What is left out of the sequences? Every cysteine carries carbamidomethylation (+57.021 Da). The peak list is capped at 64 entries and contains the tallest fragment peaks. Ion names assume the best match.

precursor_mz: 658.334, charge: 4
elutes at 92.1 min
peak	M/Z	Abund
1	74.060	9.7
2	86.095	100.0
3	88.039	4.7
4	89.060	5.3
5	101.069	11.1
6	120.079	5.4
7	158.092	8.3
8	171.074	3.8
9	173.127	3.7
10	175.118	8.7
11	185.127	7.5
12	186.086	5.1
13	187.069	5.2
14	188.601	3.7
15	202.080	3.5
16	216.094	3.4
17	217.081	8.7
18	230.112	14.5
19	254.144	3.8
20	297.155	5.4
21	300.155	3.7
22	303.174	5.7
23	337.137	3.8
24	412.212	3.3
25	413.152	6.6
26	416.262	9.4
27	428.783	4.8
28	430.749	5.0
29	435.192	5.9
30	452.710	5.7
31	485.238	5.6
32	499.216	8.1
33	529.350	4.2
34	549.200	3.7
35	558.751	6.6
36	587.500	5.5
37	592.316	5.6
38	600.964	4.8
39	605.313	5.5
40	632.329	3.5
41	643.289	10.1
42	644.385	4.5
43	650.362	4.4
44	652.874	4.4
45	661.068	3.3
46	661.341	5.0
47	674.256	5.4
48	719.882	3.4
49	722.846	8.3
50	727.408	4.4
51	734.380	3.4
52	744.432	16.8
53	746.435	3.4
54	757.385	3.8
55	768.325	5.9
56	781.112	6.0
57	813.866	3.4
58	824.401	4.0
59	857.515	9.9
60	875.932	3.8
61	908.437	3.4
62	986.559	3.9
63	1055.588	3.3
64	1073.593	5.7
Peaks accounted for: 74.060 imm T; 86.095 imm L/I; 88.039 imm D; 101.069 imm Q; 158.092 a2; 175.118 y1; 185.127 internal AL; 186.086 b2; 187.069 internal EG; 202.080 internal NS; 217.081 internal SE; 230.112 internal TQ; 303.174 y2; 416.262 y3; 727.408 y6-NH3; 744.432 y6; 768.325 b8-H2O; 857.515 y7; 986.559 y8; 1055.588 y9-H2O; 1073.593 y9
Proposed peptides:
- NANDGNSITQTAEGALSEITNILQR	very likely, 90%
Formula: C107H180N34O43; Monoisotopic mass: 2629.2944 Da; From protein: Flagellin (HU747_17445, A0ABR6VA29); Protein positions: 67-91; Species: Pseudomonas taiwanensis; Order not shown by the fragments: N1-A2, N3-L16, T20-I22

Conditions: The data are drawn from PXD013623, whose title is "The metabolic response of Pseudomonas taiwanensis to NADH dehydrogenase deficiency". The sample derives from Pseudomonas taiwanensis. Recorded for this sample: strain: VLB120; material: cells. Digest: trypsin. Instrument | 6550 iFunnel Q-TOF LC/MS.